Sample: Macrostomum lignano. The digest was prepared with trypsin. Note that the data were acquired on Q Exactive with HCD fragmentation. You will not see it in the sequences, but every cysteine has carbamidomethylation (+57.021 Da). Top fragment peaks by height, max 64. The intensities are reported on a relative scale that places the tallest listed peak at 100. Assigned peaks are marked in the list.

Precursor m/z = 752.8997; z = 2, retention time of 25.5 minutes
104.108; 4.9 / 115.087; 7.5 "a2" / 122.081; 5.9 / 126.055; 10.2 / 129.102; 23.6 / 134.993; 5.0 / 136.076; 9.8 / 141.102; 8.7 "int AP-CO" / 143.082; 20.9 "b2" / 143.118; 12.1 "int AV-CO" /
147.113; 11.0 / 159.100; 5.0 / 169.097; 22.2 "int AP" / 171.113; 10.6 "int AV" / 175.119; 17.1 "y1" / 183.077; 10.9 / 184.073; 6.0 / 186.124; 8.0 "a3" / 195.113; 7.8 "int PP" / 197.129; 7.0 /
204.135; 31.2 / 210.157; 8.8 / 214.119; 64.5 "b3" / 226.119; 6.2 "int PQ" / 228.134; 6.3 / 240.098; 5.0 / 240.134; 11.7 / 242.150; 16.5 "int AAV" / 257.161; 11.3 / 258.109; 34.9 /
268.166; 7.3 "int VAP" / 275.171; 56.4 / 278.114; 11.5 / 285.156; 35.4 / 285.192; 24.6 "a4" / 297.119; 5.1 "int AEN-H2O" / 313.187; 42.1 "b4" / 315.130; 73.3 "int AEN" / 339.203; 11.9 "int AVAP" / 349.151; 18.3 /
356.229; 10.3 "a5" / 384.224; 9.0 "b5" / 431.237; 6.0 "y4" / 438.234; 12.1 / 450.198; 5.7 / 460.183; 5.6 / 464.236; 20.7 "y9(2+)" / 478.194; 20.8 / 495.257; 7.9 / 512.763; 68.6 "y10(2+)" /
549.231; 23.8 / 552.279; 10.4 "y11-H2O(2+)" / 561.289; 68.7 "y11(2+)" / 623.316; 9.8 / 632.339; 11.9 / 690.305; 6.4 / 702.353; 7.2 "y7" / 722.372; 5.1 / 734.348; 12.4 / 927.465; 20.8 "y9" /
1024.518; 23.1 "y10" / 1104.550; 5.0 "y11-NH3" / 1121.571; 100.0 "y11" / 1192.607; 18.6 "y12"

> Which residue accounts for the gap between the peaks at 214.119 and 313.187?
Difference 99.068, in line with valine (V) (residue mass 99.068).

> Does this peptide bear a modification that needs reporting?
No modifications to list.

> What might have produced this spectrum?
#1 AAAVAPPPQAAENAAR	very high

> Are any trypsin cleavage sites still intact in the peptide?
Zero missed sites.